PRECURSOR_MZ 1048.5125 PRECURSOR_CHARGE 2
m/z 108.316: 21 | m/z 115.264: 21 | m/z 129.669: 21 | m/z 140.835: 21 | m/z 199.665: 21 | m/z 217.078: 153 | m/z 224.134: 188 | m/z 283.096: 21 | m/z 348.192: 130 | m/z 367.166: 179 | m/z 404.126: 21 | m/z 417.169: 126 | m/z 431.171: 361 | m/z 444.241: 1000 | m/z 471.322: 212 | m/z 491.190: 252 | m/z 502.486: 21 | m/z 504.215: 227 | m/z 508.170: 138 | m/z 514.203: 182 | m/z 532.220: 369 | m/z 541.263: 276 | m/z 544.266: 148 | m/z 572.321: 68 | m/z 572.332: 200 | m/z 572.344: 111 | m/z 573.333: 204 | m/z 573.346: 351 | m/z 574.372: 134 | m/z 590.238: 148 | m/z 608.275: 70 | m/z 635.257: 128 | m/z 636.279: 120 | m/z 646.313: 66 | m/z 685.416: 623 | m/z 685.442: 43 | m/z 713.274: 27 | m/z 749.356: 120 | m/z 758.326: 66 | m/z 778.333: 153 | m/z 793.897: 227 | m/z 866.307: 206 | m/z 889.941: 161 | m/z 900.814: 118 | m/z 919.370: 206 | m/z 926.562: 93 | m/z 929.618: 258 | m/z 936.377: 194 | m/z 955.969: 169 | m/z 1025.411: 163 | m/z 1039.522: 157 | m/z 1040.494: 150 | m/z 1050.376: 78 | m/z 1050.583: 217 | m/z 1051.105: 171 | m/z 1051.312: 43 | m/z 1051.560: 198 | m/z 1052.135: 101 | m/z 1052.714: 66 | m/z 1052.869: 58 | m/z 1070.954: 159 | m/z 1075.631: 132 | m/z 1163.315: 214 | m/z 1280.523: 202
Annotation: 431.171: b4+ | 444.241: y4+ | 514.203: b5-H2O+ | 532.220: b5+ | 572.321: y10-NH3++ | 572.344: y5+ | 685.416: y6+ | 758.326: b7-H2O+ | 926.562: y8+ | 936.377: b8+ | 1039.522: p-H2O++ | 1280.523: b11-H2O+
Putative peptide: SVDETLMC(+57.02)SFQILKPAEK 65%

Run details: Sample conditions: organism: Macaca fascicularis; material: sperm. Protease: trypsin. Data acquired on timsTOF Pro.